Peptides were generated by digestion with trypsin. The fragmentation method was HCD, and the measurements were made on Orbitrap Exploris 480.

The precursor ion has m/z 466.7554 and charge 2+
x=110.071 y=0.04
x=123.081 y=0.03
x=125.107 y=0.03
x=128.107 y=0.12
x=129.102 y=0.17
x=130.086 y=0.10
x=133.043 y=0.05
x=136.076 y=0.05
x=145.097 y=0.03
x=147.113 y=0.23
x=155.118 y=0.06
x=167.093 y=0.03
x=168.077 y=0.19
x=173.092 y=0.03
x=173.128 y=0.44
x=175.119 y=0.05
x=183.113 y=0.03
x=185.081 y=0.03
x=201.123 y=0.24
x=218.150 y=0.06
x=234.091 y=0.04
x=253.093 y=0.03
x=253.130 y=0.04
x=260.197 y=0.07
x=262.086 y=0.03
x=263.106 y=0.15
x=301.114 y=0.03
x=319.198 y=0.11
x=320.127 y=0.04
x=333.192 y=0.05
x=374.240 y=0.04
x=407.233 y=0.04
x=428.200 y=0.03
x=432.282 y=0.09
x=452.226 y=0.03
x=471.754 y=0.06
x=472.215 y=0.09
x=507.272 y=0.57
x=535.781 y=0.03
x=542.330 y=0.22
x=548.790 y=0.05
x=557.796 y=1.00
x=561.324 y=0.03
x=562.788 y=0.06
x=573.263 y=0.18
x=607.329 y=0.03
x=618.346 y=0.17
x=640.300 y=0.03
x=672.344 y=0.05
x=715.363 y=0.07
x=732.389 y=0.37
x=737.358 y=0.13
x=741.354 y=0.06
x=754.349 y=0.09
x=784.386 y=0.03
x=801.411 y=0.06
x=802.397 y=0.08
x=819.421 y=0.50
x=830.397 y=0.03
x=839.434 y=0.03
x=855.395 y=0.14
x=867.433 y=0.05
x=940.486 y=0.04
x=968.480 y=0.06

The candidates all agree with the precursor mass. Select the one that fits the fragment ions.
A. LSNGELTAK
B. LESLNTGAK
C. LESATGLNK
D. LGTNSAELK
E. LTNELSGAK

LSNGELTAK, option A. Series b and y, matched ions: 10 for A, 4 for B, 4 for C, 3 for D and 4 for E.

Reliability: secure
Ions assigned: {"y1+": 147.113, "y2+": 218.150, "y3+": 319.198, "y4+": 432.282, "y5+": 561.324, "y6+": 618.346, "y7+": 732.389, "y8+": 819.421, "b2+": 201.123, "b7+": 715.363, "y1-H2O+": 129.102, "y1-NH3+": 130.086, "y8-H2O+": 801.411, "y8-NH3+": 802.397, "b2-H2O+": 183.113, "a2+": 173.128, "NGE internal": 301.114}